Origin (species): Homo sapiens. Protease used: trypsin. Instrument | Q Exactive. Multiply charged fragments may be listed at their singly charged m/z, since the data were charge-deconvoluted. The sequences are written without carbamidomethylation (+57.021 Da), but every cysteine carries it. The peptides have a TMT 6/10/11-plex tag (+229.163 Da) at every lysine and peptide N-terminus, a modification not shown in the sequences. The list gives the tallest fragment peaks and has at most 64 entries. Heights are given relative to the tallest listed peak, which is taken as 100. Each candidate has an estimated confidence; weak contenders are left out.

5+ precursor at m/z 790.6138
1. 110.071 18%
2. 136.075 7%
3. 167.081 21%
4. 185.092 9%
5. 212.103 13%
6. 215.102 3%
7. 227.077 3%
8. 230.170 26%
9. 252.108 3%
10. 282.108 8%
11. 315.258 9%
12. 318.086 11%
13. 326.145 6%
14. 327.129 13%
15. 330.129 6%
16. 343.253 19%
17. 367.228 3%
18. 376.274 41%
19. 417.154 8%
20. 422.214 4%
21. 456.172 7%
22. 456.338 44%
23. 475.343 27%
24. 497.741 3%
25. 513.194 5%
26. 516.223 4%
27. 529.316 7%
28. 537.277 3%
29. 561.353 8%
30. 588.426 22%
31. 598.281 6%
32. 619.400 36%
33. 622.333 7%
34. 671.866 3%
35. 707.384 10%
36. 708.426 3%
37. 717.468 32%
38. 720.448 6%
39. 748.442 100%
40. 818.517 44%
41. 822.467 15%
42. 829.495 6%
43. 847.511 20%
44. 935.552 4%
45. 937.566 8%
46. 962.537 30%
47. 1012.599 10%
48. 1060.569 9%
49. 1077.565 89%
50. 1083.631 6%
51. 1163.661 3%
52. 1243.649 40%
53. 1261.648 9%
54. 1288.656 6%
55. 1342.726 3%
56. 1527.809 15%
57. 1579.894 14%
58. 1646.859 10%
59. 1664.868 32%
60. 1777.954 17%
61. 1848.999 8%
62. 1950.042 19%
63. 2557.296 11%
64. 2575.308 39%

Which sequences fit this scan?
IIYEVDDPSLPNDEGITALHNAVCAGHTEIVK
Estimated probability: 0.99

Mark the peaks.
110.07 → H immonium
136.08 → Y immonium
167.08 → int PS-H2O
185.09 → int PS
212.10 → int PN
215.10 → int VD
230.17 → cleaved tag
252.11 → int HN
315.26 → a1
327.13 → int PND
330.13 → int VDD
343.25 → b1
376.27 → y1
422.21 → int HNAV
456.17 → int PNDE
456.34 → b2
475.34 → y2
513.19 → int PNDEG
588.43 → y3
619.40 → b3
622.33 → y9++
671.87 → y10++
707.38 → y11++
717.47 → y4
720.45 → a4
748.44 → b4
818.52 → y5
829.50 → b5-H2O
847.51 → b5
937.57 → y6-H2O
962.54 → b6
1012.60 → y7
1060.57 → y18++
1077.57 → b7
1083.63 → y8
1261.65 → b9
1342.73 → y10
1527.81 → y12
1646.86 → y13-H2O
1664.87 → y13
1777.95 → y14
1849.00 → y15
1950.04 → y16
2557.30 → y22-H2O
2575.31 → y22